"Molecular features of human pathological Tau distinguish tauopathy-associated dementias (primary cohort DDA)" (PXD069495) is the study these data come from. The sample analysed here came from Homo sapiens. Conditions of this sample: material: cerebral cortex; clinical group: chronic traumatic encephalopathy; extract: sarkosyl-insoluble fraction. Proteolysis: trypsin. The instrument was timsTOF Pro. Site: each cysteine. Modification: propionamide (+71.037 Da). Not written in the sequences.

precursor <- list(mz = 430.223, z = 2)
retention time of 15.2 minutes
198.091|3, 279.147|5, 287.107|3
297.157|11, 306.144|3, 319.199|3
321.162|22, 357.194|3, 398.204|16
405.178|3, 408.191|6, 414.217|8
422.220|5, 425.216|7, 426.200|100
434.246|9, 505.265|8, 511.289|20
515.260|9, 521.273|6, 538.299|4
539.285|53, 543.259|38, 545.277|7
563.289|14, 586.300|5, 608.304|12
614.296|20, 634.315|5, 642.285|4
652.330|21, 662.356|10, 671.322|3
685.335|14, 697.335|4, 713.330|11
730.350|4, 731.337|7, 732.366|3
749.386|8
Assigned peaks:
321.16 y2+
434.25 y3+
563.29 y4+
662.36 y5+
198.09 b2+
297.16 b3+
426.20 b4+
539.29 b5+
713.33 b6+
545.28 y4-H2O+
279.15 b3-H2O+
408.19 b4-H2O+
521.27 b5-H2O+
398.20 a4+
511.29 a5+
685.34 a6+
Candidate peptides:
1. QS[Dehydrated]VELCK (toss-up, 45%)
2. other (toss-up, 55%)